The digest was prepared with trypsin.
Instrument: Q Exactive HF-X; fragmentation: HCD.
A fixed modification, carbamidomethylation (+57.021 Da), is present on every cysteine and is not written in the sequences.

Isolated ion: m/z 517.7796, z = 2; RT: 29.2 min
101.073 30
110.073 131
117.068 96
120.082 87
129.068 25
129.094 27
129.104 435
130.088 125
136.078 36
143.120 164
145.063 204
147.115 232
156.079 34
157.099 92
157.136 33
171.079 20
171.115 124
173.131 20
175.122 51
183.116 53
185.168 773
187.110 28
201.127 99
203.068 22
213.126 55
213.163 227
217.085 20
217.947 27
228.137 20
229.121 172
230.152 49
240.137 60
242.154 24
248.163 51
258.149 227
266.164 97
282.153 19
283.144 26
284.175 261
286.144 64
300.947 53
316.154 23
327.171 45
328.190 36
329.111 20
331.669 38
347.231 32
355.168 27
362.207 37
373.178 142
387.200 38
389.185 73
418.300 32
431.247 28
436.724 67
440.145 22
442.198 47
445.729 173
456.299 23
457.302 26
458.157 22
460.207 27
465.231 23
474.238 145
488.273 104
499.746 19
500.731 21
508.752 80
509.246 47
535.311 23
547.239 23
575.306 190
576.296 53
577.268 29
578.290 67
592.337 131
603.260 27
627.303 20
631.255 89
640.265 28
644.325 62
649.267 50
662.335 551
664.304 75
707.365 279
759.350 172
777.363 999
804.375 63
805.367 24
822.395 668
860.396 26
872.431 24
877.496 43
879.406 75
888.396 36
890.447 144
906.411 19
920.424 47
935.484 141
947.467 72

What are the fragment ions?
147.115 y1 +K, 248.163 y2 +T, 347.231 y3 +V, 535.311 y5 +ST, 592.337 y6 +G, 707.365 y7 +N[Deamidated], 822.395 y8 +D, 935.484 y9 +L, 213.163 b2 +VL, 328.190 b3 +D, 129.104 y1-H2O, 130.088 y1-NH3, 230.152 y2-H2O, 575.306 y6-NH3, 804.375 y8-H2O, 805.367 y8-NH3, 185.168 a2

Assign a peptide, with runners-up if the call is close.
VLDN[Deamidated]GSTVTK (prob. 99%)

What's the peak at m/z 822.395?
Identity of m/z 822.395: y8 - the last 8 residues (DNGSTVTK), charge 1+.